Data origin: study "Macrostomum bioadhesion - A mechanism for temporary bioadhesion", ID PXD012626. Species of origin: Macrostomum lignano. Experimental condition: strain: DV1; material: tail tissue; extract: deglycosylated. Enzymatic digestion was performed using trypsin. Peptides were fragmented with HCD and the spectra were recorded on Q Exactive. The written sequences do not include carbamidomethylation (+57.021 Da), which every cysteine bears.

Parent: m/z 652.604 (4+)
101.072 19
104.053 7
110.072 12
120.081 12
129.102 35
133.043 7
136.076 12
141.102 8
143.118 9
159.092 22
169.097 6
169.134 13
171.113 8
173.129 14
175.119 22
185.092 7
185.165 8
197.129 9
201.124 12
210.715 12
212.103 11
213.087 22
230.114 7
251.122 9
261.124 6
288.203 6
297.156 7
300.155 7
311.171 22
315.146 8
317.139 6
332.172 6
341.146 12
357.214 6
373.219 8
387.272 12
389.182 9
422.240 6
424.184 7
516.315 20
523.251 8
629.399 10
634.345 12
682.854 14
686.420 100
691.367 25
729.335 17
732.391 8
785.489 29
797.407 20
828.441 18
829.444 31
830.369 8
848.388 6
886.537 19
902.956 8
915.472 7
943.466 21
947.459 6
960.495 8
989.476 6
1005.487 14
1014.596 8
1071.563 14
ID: CRPSLDTLKPVNPDQTVGIEIVR
Assignment confidence: 99%
PTMs: only the fixed ones; Chemical formula: C112H191N33O36S; Monoisotopic mass: 2606.3850 Da; Explained intensity: 63%; Precursor neutral mass: 2606.387 Da; Order not fixed by the main ion series: C1-R2, P3-D6, T7-L8, P10-V11, P13-D14, I21-V22
Peak annotations: {"y1": 175.119, "y3": 387.272, "y4": 516.315, "y5": 629.399, "y6": 686.420, "y7": 785.489, "y8": 886.537, "y9": 1014.596, "b2": 317.139, "b6": 729.335, "b8": 943.466, "b9": 1071.563, "b11^2": 634.345, "b12^2": 691.367, "b14^2": 797.407, "b12-17^2": 682.854, "b16-18^2": 902.956, "a1": 133.043, "a8": 915.472, "GI-28 internal": 143.118, "PV-28 internal": 169.134, "GI internal": 171.113, "SL-28 internal": 173.129, "PS internal": 185.092, "PV internal": 197.129, "SL internal": 201.124, "NP internal": 212.103, "PD internal": 213.087, "QT internal": 230.114, "GIE internal": 300.155, "PVN internal": 311.171, "PDQ internal": 341.146, "PVNPD internal": 523.251, "Q immonium": 101.072}